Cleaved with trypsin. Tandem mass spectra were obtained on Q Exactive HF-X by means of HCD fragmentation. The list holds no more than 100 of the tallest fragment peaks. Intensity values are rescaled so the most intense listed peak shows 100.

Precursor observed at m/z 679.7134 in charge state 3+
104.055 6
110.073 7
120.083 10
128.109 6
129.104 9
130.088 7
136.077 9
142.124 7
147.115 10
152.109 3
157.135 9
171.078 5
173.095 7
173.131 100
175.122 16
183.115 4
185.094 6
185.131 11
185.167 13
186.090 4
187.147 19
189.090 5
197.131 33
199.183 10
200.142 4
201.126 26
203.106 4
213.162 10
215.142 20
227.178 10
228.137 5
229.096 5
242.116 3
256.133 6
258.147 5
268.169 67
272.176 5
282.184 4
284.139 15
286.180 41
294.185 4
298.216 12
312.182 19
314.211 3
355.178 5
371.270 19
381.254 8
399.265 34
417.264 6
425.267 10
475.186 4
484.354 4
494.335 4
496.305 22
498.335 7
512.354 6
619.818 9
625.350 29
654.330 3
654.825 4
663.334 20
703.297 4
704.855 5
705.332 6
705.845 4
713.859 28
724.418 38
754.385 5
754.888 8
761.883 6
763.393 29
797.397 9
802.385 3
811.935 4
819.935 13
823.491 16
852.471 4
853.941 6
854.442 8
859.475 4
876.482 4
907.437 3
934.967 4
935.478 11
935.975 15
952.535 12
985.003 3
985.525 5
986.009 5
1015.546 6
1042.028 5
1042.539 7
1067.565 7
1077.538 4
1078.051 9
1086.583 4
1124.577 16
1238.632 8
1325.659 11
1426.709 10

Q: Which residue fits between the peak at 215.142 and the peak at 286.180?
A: The difference is 71.038, which corresponds to alanine (A), residue mass 71.037.

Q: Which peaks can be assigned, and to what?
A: imm H at 110.073, internal AL-CO at 157.135, internal TS-H2O at 171.078, internal TA at 173.095, internal VT-CO at 173.131, y1 at 175.122, internal VT-H2O at 183.115, internal AL at 185.131, internal IV-CO at 185.167, a2 at 187.147, internal TS at 189.090, b2-H2O at 197.131, internal LI-CO at 199.183, internal VT at 201.126, internal IV at 213.162, b2 at 215.142, internal LI at 227.178, b3-H2O at 268.169, b3 at 286.180, internal ALI at 298.216, y2 at 312.182, internal IVT at 314.211, a4 at 371.270, b4-H2O at 381.254, b4 at 399.265, y3 at 425.267, a5 at 484.354, b5-H2O at 494.335, y4 at 496.305, b5 at 512.354, y11 2+ at 619.818, y5 at 625.350, y12-H2O 2+ at 654.330, y12-NH3 2+ at 654.825, y12 2+ at 663.334, y13-H2O 2+ at 704.855, y13 2+ at 713.859, y6 at 724.418, y14-H2O 2+ at 754.385, y14-NH3 2+ at 754.888, y14 2+ at 763.393, y15 2+ at 819.935, y7 at 823.491, y16 2+ at 876.482, y8 at 952.535, y9 at 1067.565, y10 at 1124.577, y11 at 1238.632, y12 at 1325.659, y13 at 1426.709

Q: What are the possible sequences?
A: LTALIVTSNGDEVVEALHR (confidence 99%)

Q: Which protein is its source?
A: YitT family protein (KII88_01005, A0AB35FX94, Leuconostoc gelidum), residues 205 to 223 (shared; other genes: 2).

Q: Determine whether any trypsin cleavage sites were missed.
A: Missed cleavages: none.